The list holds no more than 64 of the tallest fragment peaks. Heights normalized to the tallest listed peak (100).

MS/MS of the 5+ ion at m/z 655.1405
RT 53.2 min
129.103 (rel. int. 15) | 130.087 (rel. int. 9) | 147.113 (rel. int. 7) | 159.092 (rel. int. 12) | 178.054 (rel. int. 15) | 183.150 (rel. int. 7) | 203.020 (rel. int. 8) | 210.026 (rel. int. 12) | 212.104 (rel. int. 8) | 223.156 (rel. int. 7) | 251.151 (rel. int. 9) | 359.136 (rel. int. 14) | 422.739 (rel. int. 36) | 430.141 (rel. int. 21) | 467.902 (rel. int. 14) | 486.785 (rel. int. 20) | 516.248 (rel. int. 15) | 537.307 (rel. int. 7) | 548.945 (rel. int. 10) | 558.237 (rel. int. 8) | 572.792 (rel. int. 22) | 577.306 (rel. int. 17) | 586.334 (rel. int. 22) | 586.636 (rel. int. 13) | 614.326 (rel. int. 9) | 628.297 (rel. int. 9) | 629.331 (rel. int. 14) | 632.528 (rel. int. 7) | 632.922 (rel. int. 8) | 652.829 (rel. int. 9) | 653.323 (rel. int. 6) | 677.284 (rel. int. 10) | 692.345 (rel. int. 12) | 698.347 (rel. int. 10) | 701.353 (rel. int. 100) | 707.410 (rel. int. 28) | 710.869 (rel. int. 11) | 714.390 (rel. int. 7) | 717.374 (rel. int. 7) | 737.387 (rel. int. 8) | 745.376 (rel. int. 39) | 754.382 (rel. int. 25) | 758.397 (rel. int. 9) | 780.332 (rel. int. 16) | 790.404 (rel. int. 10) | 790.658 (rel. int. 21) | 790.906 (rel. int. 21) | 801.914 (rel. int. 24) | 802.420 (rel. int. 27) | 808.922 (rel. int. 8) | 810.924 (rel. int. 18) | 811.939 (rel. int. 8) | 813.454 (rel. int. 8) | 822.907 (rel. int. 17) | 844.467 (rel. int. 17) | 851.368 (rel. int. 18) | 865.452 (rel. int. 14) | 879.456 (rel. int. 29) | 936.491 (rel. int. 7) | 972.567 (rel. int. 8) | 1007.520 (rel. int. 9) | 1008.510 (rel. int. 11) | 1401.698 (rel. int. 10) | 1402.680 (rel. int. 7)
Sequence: LPDERGPLEHLYSLHIPNCDKHGLYNLK, confident
Mods: none; Molecular formula: C147H227N41O42S; Calculated monoisotopic mass: 3270.6608 Da; Mass error: +1.6 ppm; Bond coverage: 15 of 27; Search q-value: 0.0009; Taxon: Homo sapiens; Precursor neutral mass: 3270.666 Da
Identified fragments: 147.113 [y1+], 537.307 [y4+], 707.410 [y6+], 844.467 [y7+], 422.739 [y7++], 972.567 [y8+], 486.785 [y8++], 652.829 [y11++], 1401.698 [y12+], 701.353 [y12++], 467.902 [y12+++], 632.528 [y27^5], 1007.520 [b9+], 572.792 [b10++], 629.331 [b11++], 710.869 [b12++], 754.382 [b13++], 810.924 [b14++], 879.456 [b15++], 586.636 [b15+++], 129.103 [y1-H2O+], 130.087 [y1-NH3+], 692.345 [y12-H2O++], 745.376 [b13-H2O++], 801.914 [b14-H2O++], 802.420 [b14-NH3++], 183.150 [a2+], 212.104 [int. PN], 223.156 [int. HL-CO], 251.151 [int. HL], 430.141 [int. PNCD], 558.237 [int. PNCDK]

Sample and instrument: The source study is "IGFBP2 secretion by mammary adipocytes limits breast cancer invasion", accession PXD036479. Organism(s): Homo sapiens. Sample details: material: conditioned medium; extract: GFP-trap immunoprecipitation after DTBP cross-linking. Peptides were generated by digestion with trypsin. MS/MS on Q Exactive HF, fragmentation by HCD.